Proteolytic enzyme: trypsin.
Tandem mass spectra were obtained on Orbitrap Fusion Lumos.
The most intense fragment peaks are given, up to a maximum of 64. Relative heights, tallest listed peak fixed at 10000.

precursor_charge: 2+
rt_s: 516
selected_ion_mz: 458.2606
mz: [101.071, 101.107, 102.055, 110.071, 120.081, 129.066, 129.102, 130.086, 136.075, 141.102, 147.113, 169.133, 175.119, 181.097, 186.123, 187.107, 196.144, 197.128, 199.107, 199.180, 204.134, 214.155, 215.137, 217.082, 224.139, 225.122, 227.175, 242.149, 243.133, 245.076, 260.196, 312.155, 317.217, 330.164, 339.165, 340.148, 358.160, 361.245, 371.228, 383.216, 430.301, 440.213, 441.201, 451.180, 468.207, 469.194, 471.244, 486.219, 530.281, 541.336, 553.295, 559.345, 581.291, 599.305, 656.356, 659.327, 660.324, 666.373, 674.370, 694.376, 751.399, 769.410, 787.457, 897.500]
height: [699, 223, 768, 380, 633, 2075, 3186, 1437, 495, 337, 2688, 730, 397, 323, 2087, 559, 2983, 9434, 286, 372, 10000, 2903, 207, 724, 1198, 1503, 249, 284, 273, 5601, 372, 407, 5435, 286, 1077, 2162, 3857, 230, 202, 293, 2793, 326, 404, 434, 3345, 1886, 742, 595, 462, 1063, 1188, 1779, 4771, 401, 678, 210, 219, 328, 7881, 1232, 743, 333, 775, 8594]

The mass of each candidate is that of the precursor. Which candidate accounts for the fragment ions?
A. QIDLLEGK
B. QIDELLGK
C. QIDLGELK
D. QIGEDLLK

The answer is B, QIDELLGK.

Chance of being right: 0.99
Peak labels:
  147.113 y1
  204.134 y2
  317.217 y3
  430.301 y4
  559.345 y5
  674.370 y6
  787.457 y7
  242.149 b2
  486.219 b4
  599.305 b5
  769.410 b7
  129.102 y1-H2O
  130.086 y1-NH3
  186.123 y2-H2O
  187.107 y2-NH3
  541.336 y5-H2O
  656.356 y6-H2O
  224.139 b2-H2O
  225.122 b2-NH3
  339.165 b3-H2O
  340.148 b3-NH3
  468.207 b4-H2O
  469.194 b4-NH3
  581.291 b5-H2O
  694.376 b6-H2O
  751.399 b7-H2O
  101.071 a1
  214.155 a2
  199.180 internal-LL-CO
  215.137 internal-EL-CO
  217.082 internal-DE-CO
  227.175 internal-LL
  243.133 internal-EL
  245.076 internal-DE
  358.160 internal-IDE
  471.244 internal-IDEL
  101.107 imm(K)
  102.055 imm(E)